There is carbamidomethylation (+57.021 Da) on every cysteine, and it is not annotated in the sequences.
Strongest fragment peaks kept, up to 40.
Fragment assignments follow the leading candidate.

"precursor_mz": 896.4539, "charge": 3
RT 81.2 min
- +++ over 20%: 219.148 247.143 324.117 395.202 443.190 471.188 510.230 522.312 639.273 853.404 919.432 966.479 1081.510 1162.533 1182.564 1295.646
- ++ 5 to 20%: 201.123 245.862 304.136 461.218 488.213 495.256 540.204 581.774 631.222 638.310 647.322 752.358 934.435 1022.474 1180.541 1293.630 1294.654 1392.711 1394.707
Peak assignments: no assignments
Peptide matches: none found
Observed mass: 2686.340 Da

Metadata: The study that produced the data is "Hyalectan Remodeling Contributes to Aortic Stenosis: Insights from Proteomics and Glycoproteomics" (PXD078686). Sample: Homo sapiens. The sample: material: aortic valve leaflet; extract: 4 M guanidine hydrochloride extract (core matrisome), deglycosylated. The enzyme used for digestion was trypsin. The fragmentation method was HCD, and the measurements were made on Q Exactive HF.